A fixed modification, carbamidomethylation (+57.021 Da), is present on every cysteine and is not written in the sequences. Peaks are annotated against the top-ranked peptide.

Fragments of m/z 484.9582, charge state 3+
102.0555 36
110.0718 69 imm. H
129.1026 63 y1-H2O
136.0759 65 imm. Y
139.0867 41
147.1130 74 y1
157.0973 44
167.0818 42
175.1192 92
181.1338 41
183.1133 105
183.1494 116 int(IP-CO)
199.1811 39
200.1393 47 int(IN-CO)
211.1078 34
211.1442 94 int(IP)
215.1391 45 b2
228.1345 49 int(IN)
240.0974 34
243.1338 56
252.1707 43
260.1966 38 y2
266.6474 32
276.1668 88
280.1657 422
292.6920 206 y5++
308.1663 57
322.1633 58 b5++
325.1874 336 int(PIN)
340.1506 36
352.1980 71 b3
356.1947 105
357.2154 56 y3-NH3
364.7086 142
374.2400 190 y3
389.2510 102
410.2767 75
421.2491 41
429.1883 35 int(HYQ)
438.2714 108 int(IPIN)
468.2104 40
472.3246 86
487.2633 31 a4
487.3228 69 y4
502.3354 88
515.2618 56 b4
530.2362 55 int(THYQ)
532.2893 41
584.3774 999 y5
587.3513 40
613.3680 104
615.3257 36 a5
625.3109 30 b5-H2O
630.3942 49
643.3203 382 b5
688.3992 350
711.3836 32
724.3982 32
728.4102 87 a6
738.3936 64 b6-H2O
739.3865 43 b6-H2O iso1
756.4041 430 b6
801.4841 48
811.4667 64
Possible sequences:
- LTHYQLIPINLK - 0.99
Share of listed intensity explained: 60% | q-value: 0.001 | Residues the ladder does not order: L1-T2

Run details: The analysed material came from Photorhabdus laumondii. Cleavage enzyme: trypsin. MS instrument: Q Exactive.